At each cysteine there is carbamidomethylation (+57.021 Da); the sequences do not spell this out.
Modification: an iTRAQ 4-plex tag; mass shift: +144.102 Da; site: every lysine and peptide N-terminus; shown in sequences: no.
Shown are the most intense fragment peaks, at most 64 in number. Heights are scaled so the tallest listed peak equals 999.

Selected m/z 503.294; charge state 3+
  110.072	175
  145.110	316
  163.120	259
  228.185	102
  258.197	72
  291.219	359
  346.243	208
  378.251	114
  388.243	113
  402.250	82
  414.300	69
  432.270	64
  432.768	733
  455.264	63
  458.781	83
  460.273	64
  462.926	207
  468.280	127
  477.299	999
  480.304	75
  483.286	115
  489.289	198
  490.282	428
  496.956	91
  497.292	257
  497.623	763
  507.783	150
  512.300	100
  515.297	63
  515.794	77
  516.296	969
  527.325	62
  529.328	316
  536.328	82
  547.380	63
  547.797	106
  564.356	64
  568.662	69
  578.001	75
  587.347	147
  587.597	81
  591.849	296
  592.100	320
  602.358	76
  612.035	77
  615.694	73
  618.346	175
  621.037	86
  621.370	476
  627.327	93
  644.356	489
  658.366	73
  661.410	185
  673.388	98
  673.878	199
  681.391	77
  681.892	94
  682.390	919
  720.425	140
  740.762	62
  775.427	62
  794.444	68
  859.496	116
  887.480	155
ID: IRDDKDWK
Chance of being right: 90%
Alternative assignments: none close
Cleavages seen: 7 of 7
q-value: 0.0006
Protein: DNA ligase 3 (LIG3, P49916)
Location: 810-817
Taxon: Homo sapiens
Stretches of unproven order: none
Ions assigned: y1 = 291.219; y2 = 477.299; y4^2 = 432.768; y5^2 = 490.282; y6^2 = 547.797; b1 = 258.197; b2 = 414.300; b3 = 529.328; b4 = 644.356; b5^2 = 458.781; b6^2 = 516.296; y2-17 = 460.273; b3-17 = 512.300; b4-17 = 627.327; b6-17^2 = 507.783; parent-18^3 = 497.292; parent-17^3 = 497.623; intact tag = 145.110

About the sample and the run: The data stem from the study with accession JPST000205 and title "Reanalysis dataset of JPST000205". In terms of species, the sample is from Homo sapiens. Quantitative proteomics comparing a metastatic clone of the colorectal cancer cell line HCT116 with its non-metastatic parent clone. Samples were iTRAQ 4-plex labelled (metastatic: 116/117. Recorded for this sample: strain: HCT116; material: cells; health: colorectal cancer; itraq mix: metastatic clone (116, 117) vs non-metastatic parent clone (114, 115). The protease here was trypsin. Acquisition instrument: LTQ Orbitrap Velos.